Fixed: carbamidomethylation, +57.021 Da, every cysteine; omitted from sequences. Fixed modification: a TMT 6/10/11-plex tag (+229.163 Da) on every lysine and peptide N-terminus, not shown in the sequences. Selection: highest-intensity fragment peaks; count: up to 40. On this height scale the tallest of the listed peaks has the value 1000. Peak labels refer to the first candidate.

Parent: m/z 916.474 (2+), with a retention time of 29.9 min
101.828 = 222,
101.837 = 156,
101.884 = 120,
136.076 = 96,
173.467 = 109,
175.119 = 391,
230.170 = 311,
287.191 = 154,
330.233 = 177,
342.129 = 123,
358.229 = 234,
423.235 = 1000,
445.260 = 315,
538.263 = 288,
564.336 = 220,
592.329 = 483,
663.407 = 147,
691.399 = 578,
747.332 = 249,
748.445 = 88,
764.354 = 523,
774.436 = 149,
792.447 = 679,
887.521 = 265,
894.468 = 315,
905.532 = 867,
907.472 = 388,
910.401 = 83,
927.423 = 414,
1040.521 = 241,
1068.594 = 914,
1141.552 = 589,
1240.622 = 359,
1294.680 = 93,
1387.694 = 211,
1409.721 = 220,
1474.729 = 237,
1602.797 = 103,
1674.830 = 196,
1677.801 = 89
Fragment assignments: 175.119: y1, 423.235: y3, 538.263: y4, 764.354: y6, 927.423: y7, 1141.552: y9, 1240.622: y10, 1387.694: y11, 1474.729: y12, 287.191: b1, 358.229: b2, 445.260: b3, 592.329: b4, 691.399: b5, 792.447: b6, 905.532: b7, 1068.594: b8, 1294.680: b10, 1409.721: b11, 747.332: y6-NH3, 910.401: y7-NH3, 774.436: b6-H2O, 887.521: b7-H2O, 330.233: a2, 564.336: a4, 663.407: a5, 907.472: precursor-H2O(2+), 342.129: int(PED), 136.076: imm. Y, 230.170: whole tag
Matches:
- GASFVTLYPEDTFR [99%]
Modifications: only the fixed ones; Backbone bonds with an ion: 11 of 13; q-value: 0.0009; From protein: UDP-3-O-acyl-N-acetylglucosamine deacetylase (CHLRE_16g653350v5, A0A2K3CSZ9); Organism: Chlamydomonas reinhardtii; Measured neutral mass: 1830.933 Da

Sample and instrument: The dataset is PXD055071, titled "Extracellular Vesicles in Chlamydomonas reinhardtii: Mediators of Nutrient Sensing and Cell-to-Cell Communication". Sampled organism(s): Chlamydomonas reinhardtii. Conditions of this sample: material: extracellular vesicles from culture medium. Digestion was done with trypsin. Peptides were fragmented with HCD and the spectra were recorded on Orbitrap Fusion.